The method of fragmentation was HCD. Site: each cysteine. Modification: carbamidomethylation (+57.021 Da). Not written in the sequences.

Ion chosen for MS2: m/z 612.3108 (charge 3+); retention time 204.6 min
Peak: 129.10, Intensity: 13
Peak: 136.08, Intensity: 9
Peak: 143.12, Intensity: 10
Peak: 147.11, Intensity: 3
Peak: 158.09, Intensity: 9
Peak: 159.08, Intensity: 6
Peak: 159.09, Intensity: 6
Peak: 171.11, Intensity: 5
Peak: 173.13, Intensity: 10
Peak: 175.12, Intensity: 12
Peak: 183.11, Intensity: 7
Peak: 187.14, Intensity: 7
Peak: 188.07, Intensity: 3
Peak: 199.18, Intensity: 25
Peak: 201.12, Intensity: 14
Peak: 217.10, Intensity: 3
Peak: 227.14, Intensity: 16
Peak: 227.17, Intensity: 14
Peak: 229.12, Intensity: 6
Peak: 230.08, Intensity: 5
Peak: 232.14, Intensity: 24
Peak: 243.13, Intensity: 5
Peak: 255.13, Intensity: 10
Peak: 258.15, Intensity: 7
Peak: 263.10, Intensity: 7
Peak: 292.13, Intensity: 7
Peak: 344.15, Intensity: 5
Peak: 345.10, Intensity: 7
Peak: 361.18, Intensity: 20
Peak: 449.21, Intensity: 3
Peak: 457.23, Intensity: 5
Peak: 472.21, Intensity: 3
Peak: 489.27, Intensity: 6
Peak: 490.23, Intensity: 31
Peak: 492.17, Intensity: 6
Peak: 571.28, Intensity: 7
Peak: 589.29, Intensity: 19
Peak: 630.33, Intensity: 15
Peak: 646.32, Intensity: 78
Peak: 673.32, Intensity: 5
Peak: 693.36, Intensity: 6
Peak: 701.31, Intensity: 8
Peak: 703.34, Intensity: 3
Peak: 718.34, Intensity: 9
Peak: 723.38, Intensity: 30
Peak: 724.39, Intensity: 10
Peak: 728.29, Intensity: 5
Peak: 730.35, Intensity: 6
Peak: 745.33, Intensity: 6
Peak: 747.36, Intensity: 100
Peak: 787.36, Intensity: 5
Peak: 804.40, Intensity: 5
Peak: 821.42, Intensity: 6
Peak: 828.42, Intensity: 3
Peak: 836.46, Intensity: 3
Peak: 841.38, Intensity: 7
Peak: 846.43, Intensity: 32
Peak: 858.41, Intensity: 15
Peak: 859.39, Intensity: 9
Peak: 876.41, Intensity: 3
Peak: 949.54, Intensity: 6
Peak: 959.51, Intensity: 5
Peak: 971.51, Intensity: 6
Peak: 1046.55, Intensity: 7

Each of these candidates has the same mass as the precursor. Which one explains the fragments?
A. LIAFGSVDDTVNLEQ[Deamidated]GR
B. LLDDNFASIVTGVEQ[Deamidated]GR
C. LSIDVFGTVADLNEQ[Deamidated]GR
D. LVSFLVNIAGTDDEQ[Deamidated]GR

Selected: B, LLDDNFASIVTGVEQ[Deamidated]GR. Looking at matched b and y ions, we get 5 for A, 15 for B, 5 for C and 4 for D.

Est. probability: 99%
Peak annotations:
y7: 747.36
y6: 646.32
y8: 846.43
y4: 490.23
a2: 199.18
y2: 232.14
y3: 361.18
y5: 589.29
b8-H2O: 858.41
b2: 227.17
internal-SI: 201.12
y1: 175.12
internal-SI-CO: 173.13
b8-NH3: 859.39
y1-NH3: 158.09
b6: 718.34
b6-NH3: 701.31
y10: 1046.55
internal-DDN: 345.10
b5: 571.28
internal-VTG: 258.15
internal-SI-H2O: 183.11
internal-DDNF: 492.17
internal-AS: 159.08
internal-LD: 229.12
y9: 959.51
b4: 457.23
internal-LDD: 344.15
internal-DN: 230.08
b8: 876.41
y4-H2O: 472.21
y8-H2O: 828.42